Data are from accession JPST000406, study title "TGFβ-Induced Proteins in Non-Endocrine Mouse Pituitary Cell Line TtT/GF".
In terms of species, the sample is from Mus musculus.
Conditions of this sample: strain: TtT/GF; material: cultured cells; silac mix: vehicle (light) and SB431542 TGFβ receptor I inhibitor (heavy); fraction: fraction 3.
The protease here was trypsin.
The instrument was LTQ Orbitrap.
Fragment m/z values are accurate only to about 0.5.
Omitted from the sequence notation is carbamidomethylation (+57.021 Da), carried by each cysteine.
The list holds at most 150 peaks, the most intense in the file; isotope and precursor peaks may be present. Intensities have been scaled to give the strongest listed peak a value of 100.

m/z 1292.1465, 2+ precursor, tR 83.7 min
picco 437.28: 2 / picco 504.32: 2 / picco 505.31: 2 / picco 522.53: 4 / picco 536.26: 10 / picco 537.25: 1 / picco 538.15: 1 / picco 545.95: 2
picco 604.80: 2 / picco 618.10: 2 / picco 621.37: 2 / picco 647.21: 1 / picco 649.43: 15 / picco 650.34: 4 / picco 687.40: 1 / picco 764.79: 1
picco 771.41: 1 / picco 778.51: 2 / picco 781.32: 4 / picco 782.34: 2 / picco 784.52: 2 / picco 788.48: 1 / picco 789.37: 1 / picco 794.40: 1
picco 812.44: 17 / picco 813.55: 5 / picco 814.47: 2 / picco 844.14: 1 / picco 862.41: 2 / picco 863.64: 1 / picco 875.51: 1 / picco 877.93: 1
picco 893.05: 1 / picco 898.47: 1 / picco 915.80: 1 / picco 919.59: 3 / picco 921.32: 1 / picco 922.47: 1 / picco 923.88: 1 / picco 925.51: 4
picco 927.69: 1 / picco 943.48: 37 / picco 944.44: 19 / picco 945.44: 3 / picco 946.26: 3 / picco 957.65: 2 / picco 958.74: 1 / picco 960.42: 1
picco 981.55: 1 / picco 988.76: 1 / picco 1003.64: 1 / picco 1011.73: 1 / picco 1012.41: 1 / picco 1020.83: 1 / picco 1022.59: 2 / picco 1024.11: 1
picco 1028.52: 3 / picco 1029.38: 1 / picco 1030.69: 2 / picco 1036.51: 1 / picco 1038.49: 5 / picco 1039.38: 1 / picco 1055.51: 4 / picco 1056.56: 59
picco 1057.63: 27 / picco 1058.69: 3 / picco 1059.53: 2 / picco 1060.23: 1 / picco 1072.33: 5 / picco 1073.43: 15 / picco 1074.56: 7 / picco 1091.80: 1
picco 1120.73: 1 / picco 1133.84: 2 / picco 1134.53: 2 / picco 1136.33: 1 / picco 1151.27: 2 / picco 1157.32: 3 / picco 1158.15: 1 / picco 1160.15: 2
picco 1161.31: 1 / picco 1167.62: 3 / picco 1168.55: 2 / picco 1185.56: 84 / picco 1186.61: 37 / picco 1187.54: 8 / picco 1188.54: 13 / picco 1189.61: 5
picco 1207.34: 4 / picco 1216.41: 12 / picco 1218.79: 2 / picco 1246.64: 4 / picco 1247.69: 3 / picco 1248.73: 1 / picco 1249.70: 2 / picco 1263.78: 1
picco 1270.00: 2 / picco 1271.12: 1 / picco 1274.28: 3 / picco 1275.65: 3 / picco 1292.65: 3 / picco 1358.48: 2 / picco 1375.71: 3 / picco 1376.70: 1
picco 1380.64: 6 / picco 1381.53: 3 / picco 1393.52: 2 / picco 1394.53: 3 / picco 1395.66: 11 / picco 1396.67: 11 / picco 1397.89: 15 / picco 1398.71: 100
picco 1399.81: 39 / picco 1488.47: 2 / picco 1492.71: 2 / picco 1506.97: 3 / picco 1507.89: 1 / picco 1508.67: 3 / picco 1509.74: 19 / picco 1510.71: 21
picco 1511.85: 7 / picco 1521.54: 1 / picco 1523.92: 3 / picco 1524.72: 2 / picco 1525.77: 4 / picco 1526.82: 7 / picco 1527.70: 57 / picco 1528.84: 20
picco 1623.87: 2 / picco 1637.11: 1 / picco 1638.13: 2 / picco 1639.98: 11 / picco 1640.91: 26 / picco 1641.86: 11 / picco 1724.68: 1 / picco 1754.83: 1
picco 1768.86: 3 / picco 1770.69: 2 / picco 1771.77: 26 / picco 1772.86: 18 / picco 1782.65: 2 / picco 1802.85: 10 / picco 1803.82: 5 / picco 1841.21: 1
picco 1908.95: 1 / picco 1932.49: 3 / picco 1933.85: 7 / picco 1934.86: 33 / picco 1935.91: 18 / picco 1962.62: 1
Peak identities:
437.28 b4+
536.26 b5+
537.25 b5+ 13C
649.43 b6+
650.34 b6+ 13C
781.32 y6+
782.34 y6+ 13C
812.44 b7+
813.55 b7+ 13C
925.51 b8-H2O+
943.48 b8+
944.44 y7+
945.44 y7+ 13C
1028.52 a9+
1038.49 b9-H2O+
1039.38 b9-H2O+ 13C
1055.51 y8-H2O+
1056.56 b9+
1057.63 b9+ 13C
1073.43 y8+
1074.56 y8+ 13C
1167.62 b10-H2O+
1185.56 b10+
1186.61 b10+ 13C
1188.54 y9+
1189.61 y9+ 13C
1216.41 b20++
1380.64 y11-H2O+
1381.53 y11-H2O+ 13C
1395.66 b12+
1396.67 b12+ 13C
1398.71 y11+
1399.81 y11+ 13C
1492.71 b13-H2O+
1509.74 y12-H2O+
1510.71 b13+
1511.85 b13+ 13C
1527.70 y12+
1528.84 y12+ 13C
1623.87 y13-NH3+
1640.91 y13+
1641.86 y13+ 13C
1771.77 y14+
1772.86 y14+ 13C
1802.85 b15+
1803.82 b15+ 13C
1934.86 y15+
1935.91 y15+ 13C
Sequence: HGLEVIYMIEPIDEYCVQQLK[Label:13C(6)]
Assignment confidence: 99%
Close rivals: n/a
Formula: C110[13C]6H181N27O35S2; Theoretical neutral mass: 2582.2856 Da; From protein: Heat shock protein HSP 90-alpha (Hsp90aa1, P07901); Position in protein: 515-535; Organism: Mus musculus; Measured neutral mass: 2582.278 Da